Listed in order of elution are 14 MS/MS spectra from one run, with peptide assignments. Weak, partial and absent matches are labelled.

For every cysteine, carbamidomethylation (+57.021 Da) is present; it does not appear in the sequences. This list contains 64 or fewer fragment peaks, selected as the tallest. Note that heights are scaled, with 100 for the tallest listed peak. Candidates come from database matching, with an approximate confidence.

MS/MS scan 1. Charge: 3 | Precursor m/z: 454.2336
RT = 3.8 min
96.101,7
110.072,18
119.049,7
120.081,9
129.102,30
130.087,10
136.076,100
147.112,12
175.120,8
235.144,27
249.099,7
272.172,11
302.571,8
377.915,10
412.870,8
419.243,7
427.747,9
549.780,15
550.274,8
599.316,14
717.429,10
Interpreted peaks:
| m/z | ion |
|---|---|
| 147.11 | y1 +K |
| 717.43 | y6 |
| 427.75 | y7++ +H |
| 549.78 | y9++ +DE |
| 599.32 | y10++ +V |
| 129.10 | y1-H2O |
| 130.09 | y1-NH3 |
| 235.14 | a2 |
| 110.07 | imm(H) |
| 136.08 | imm(Y) |
ID: YVDEHSKNQLK (confidence 0.99)
Chemical formula: C59H93N17O20 | Precursor mass error: +0.5 ppm | Measured neutral mass: 1359.679 Da

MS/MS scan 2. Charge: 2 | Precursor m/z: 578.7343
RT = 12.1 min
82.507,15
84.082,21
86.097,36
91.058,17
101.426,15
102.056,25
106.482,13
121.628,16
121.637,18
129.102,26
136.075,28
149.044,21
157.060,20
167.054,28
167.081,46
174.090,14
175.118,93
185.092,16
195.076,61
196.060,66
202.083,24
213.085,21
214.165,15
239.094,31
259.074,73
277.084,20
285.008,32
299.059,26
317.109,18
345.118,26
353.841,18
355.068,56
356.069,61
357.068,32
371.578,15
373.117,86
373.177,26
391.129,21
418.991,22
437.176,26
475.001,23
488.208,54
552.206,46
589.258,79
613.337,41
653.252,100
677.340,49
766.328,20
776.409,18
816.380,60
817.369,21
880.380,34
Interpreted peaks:
| m/z | ion |
|---|---|
| 175.12 | y1 +R |
| 437.18 | y3 +M[Oxidation]D |
| 552.21 | y4 +D |
| 653.25 | y5 +T |
| 766.33 | y6 +L |
| 880.38 | y7 +N |
| 277.08 | b2 +EM[Oxidation] |
| 391.13 | b3 +N |
| 488.21 | y4-CH4SO |
| 589.26 | y5-CH4SO |
| 816.38 | y7-CH4SO |
| 213.09 | b2-CH4SO |
| 259.07 | b2-H2O |
| 373.12 | b3-H2O |
| 102.06 | a1 |
| 86.10 | imm(L/I) |
ID: EM[Oxidation]NLTDM[Oxidation]DR (confidence 0.99)
Chemical formula: C43H73N13O20S2 | Precursor mass error: +0.4 ppm | Measured neutral mass: 1155.454 Da

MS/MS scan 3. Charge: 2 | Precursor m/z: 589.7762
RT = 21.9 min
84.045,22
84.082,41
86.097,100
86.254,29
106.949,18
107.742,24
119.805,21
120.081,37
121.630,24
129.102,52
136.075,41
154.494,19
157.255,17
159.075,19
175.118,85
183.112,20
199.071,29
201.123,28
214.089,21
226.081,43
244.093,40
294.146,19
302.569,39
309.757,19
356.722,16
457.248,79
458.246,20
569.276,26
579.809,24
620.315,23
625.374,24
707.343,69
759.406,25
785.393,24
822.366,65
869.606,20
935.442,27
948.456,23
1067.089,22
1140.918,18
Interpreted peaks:
| m/z | ion |
|---|---|
| 175.12 | y1 +R |
| 457.25 | y4 +PNA |
| 620.32 | y5 +Y |
| 707.34 | y6 +S |
| 822.37 | y7 +D |
| 935.44 | y8 +L |
| 244.09 | b2 +EN |
| 226.08 | b2-H2O |
| 84.05 | imm(E-H2O) |
| 86.10 | imm(L/I) |
| 136.08 | imm(Y) |
ID: ENLDSYPNAR (confidence 0.99)
Chemical formula: C49H75N15O19 | Precursor mass error: +1.3 ppm | Measured neutral mass: 1177.538 Da

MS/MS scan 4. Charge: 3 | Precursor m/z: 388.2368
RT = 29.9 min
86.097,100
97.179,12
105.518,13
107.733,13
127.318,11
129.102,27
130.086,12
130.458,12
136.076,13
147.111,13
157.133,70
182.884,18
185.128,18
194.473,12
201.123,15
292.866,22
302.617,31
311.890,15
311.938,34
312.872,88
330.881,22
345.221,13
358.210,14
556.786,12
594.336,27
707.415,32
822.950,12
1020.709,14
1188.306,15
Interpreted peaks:
| m/z | ion |
|---|---|
| 147.11 | y1 +K |
| 358.21 | y4 +GGP |
| 594.34 | y6 +VH |
| 707.42 | y7 +L |
| 185.13 | b2 +AI |
| 129.10 | y1-H2O |
| 130.09 | y1-NH3 |
| 157.13 | a2 |
| 86.10 | imm(L/I) |
ID: AIGTLLVHGGPK (confidence 0.90)
Chemical formula: C53H91N15O14 | Precursor mass error: +1.4 ppm | Measured neutral mass: 1161.689 Da

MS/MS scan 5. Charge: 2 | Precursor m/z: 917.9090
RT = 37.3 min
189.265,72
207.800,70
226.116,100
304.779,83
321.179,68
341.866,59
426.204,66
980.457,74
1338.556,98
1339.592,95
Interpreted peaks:
| m/z | ion |
|---|---|
| 321.18 | y3 +SSK |
| 980.46 | y9 |
| 1338.56 | y13 |
| 226.12 | b3 +AGP |
| 426.20 | b5 +AE |
ID: AGPAEAGADDEGWSTVSSK (confidence 0.90)
Chemical formula: C76H115N21O32 | Precursor mass error: +1.0 ppm | Measured neutral mass: 1833.803 Da

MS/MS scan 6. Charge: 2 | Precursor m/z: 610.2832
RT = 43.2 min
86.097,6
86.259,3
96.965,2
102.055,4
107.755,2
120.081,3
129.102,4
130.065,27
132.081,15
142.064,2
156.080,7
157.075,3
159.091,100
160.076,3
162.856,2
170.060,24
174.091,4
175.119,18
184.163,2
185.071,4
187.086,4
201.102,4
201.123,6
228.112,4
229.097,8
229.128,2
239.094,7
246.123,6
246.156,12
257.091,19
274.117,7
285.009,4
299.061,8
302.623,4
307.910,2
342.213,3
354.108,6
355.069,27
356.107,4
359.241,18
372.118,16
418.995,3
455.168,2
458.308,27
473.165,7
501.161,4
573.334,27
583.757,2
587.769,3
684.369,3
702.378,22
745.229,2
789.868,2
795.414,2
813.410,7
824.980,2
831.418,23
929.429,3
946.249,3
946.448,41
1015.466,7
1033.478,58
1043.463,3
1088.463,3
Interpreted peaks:
| m/z | ion |
|---|---|
| 175.12 | y1 +R |
| 246.16 | y2 +A |
| 359.24 | y3 +I |
| 458.31 | y4 +V |
| 702.38 | y6 +DE |
| 831.42 | y7 +E |
| 946.45 | y8 +D |
| 1033.48 | y9 +S |
| 274.12 | b2 +WS |
| 229.13 | y2-NH3 |
| 342.21 | y3-NH3 |
| 684.37 | y6-H2O |
| 813.41 | y7-H2O |
| 929.43 | y8-NH3 |
| 1015.47 | y9-H2O |
| 246.12 | a2 |
| 86.10 | imm(L/I) |
| 102.06 | imm(E) |
| 159.09 | imm(W) |
ID: WSDEDEVIAR (confidence 0.95)
Chemical formula: C52H78N14O20 | Precursor mass error: +0.1 ppm | Measured neutral mass: 1218.552 Da

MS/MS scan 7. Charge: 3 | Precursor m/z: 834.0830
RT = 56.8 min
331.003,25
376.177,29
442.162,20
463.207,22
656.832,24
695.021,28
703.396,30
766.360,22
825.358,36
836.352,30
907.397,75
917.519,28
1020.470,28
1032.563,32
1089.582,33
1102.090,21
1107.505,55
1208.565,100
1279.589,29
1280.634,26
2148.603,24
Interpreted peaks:
| m/z | ion |
|---|---|
| 376.18 | y3 +NDK |
| 703.40 | y6 +TLL |
| 917.52 | y8 +TI |
| 1032.56 | y9 +D |
| 1089.58 | y10 +G |
| 1279.59 | b11-H2O |
ID: KFDVTKCPFSSNGDTITLLNDK (confidence 0.60); alternatively something unlisted (confidence 0.40)
Measured neutral mass: 2499.227 Da

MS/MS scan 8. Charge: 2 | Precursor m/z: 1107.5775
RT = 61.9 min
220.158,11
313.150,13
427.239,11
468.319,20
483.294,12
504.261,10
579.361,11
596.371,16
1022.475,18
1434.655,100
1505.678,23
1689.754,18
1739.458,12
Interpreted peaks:
| m/z | ion |
|---|---|
| 1022.48 | y9 |
| 1434.66 | y14 |
| 1505.68 | y15 +A |
| 483.29 | b5 |
| 596.37 | b6 +L |
| 579.36 | b6-NH3 |
ID: VLAQALLAPGNGSPEDTAQFSK (confidence 0.60); alternatively something unlisted (confidence 0.40)
Measured neutral mass: 2213.140 Da

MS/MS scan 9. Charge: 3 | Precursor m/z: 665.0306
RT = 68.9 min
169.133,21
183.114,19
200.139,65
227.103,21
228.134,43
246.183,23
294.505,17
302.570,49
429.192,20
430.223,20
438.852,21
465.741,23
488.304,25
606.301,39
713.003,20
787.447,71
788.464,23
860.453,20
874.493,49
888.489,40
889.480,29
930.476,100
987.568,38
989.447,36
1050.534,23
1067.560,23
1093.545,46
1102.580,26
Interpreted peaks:
| m/z | ion |
|---|---|
| 246.18 | y2 +VK |
| 488.30 | y4 +EI |
| 787.45 | y7 +AID |
| 606.30 | b5 |
| 430.22 | b8++ +PVG |
| 930.48 | b9 +A |
| 465.74 | b9++ |
| 1093.55 | b10 +Y |
| 228.13 | int. VGA |
ID: RGQYTPVGAYLAIDEIVK (confidence 0.90)
Chemical formula: C91H145N23O27 | Precursor mass error: +1.0 ppm | Measured neutral mass: 1992.070 Da

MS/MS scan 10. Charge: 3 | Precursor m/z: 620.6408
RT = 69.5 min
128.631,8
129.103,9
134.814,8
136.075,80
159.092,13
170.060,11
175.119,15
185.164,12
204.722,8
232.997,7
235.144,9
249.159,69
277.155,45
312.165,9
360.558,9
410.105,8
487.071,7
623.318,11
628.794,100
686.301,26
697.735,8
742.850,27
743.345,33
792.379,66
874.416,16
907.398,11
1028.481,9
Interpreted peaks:
| m/z | ion |
|---|---|
| 175.12 | y1 +R |
| 623.32 | y4 +ERY |
| 312.17 | y4++ |
| 628.79 | y10++ |
| 686.30 | y11++ +D |
| 742.85 | y12++ +I |
| 792.38 | y13++ +V |
| 277.16 | b2 +IY |
| 907.40 | y6-NH3 |
| 249.16 | a2 |
| 136.08 | imm(Y) |
| 159.09 | imm(W) |
| 743.35 | y12++ isotope |
ID: IYVIDGFAGWDERYR (confidence 0.90)
Chemical formula: C87H122N22O24 | Precursor mass error: +0.2 ppm | Measured neutral mass: 1858.901 Da

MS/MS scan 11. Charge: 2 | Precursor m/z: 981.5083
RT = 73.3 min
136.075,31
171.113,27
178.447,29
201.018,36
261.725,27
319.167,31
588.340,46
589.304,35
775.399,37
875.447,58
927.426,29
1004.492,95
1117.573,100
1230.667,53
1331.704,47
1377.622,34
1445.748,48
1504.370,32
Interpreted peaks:
| m/z | ion |
|---|---|
| 319.17 | y3 +SGR |
| 588.34 | y6 +GVI |
| 875.45 | y9 +TAD |
| 1004.49 | y10 +E |
| 1117.57 | y11 +I |
| 1230.67 | y12 +L |
| 1331.70 | y13 +T |
| 1445.75 | y14 +N |
| 171.11 | b2 +AV |
ID: AVASSTNTLIETADGVISGR (confidence 0.90)
Chemical formula: C81H140N24O32 | Precursor mass error: -2.3 ppm | Measured neutral mass: 1961.002 Da

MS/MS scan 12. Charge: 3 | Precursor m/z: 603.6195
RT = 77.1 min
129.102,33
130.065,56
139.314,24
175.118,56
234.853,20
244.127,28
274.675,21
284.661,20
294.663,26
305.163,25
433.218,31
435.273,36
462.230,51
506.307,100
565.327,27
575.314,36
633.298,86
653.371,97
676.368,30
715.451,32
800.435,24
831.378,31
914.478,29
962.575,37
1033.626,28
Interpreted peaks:
| m/z | ion |
|---|---|
| 175.12 | y1 +R |
| 435.27 | y3 +LF |
| 506.31 | y4 +A |
| 653.37 | y5 +F |
| 800.44 | y6 +F |
| 914.48 | y7 +N |
| 433.22 | b3 +RFE |
| 633.30 | b5 +AE |
| 305.16 | y2-NH3 |
ID: RFEAEM[Oxidation]DNFFALFR (confidence 0.99)
Chemical formula: C83H117N21O23S | Precursor mass error: +0.8 ppm | Measured neutral mass: 1807.837 Da

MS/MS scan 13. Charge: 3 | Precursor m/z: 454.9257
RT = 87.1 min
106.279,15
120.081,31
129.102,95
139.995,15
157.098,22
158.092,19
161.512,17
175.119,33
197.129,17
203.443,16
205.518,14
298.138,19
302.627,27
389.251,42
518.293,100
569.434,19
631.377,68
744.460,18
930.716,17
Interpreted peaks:
| m/z | ion |
|---|---|
| 175.12 | y1 +R |
| 389.25 | y3 +IT |
| 518.29 | y4 +E |
| 631.38 | y5 +I |
| 744.46 | y6 +L |
| 157.10 | b2 +GV |
| 158.09 | y1-NH3 |
| 129.10 | a2 |
| 120.08 | imm(F) |
ID: GVLDSFLIEITR (confidence 0.99)
Chemical formula: C62H103N15O19 | Precursor mass error: -0.1 ppm | Measured neutral mass: 1361.755 Da

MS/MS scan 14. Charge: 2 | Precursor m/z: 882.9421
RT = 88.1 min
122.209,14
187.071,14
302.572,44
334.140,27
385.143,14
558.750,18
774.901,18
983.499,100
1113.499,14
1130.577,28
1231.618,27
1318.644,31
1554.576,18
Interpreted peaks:
| m/z | ion |
|---|---|
| 983.50 | y9 |
| 1130.58 | y10 +F |
| 1231.62 | y11 +T |
| 1318.64 | y12 +S |
| 187.07 | b2 +EG |
| 334.14 | b3 +F |
ID: EGFLSTFPFGAFAFAR (confidence 0.90)
Chemical formula: C87H117N19O21 | Precursor mass error: +1.4 ppm | Measured neutral mass: 1763.870 Da

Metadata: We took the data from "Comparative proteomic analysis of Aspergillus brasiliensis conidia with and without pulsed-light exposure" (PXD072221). Sample: Aspergillus brasiliensis CBS 101740. Shotgun proteomics compared Aspergillus brasiliensis conidia exposed to a high-fluence pulsed-light treatment (xenon lamp) with untreated conidia, to assess molecular alterations such as oxidative damage. Four biological replicates per condition, label-free. Protease: trypsin. The measurements were made on Q Exactive HF.